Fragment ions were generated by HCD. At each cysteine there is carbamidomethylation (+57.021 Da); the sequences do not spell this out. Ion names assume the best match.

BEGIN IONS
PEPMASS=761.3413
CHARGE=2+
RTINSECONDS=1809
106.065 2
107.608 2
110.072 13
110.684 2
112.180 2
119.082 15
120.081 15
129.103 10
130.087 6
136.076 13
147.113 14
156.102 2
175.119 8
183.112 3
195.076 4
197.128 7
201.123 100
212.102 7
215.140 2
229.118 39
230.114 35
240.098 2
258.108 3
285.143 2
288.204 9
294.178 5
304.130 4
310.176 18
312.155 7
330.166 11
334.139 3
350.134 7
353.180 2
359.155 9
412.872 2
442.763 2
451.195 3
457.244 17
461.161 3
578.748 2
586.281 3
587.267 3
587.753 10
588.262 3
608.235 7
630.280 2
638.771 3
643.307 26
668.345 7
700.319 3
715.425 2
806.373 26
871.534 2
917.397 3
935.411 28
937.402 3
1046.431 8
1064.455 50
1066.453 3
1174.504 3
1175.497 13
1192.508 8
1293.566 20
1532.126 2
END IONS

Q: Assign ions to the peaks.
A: y1 at 147.113; y2 at 310.176; y3 at 457.244; y4 at 586.281; y5 at 643.307; y6 at 806.373; y7 at 935.411; y8 at 1064.455; y9 at 1192.508; y10 at 1293.566; b2 at 229.118; b3 at 330.166; b5 at 587.267; y1-H2O at 129.103; y1-NH3 at 130.087; y7-H2O at 917.397; y9-H2O at 1174.504; y9-NH3 at 1175.497; y9-H2O^2 at 587.753; y10-NH3^2 at 638.771; b3-H2O at 312.155; a2 at 201.123; IT-H2O internal at 197.128; TQ-H2O internal at 212.102; IT internal at 215.140; TQ internal at 230.114; QE-H2O internal at 240.098; QE internal at 258.108; GEF internal at 334.139; EYG internal at 350.134; TQE internal at 359.155; immonium F at 120.081; immonium Y at 136.076

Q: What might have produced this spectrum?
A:
* DITQEEYGEFYK (prob. 99%)

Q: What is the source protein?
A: Heat shock protein HSP 90-beta (HSP90AB1, P08238), residues 295 to 306 (other genes whose proteins hold it: 1).

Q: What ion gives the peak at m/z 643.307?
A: m/z: 643.307 | Ion: y5 | Description: the last 5 residues (GEFYK), charge 1+

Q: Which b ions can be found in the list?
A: b2, b3 and b5.